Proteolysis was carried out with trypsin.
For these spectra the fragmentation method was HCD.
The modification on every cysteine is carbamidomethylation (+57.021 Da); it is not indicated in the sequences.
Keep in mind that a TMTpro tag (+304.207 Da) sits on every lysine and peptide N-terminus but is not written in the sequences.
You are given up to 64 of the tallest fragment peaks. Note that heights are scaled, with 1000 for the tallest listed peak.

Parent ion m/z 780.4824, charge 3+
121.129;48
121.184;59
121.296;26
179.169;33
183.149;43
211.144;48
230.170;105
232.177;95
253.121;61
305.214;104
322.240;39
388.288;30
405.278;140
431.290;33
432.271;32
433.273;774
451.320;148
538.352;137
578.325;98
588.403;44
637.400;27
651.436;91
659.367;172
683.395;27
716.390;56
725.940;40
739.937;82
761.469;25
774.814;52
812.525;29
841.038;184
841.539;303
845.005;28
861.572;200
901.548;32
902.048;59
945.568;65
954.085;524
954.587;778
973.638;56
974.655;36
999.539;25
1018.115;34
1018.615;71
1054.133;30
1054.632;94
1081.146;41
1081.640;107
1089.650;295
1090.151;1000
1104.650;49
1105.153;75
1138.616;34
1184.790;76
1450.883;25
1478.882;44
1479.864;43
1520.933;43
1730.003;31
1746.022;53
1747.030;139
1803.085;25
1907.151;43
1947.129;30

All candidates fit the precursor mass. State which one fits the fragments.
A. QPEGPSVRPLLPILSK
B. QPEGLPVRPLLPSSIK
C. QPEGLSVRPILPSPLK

Best fit: A
Matched b and y ions by option: 20 for A, 10 for B and 8 for C.

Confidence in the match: secure, 99%
Marked peaks:
* 183.15 = internal PL-CO
* 211.14 = internal PL
* 305.21 = cleaved tag
* 405.28 = a1
* 431.29 = y5++
* 433.27 = b1
* 451.32 = y1
* 538.35 = y2
* 578.33 = b8++
* 651.44 = y3
* 659.37 = b3
* 683.40 = b10++
* 716.39 = b4
* 739.94 = b11++
* 812.53 = y12++
* 841.04 = y13++
* 841.54 = y13++ isotope
* 845.01 = b13++
* 861.57 = y5
* 901.55 = b14++
* 902.05 = b14++ isotope
* 945.57 = y15-NH3++
* 954.09 = y15++
* 954.59 = y15++ isotope
* 974.66 = y6
* 999.54 = b7
* 1138.62 = b8-NH3
* 1184.79 = y8
* 1907.15 = y15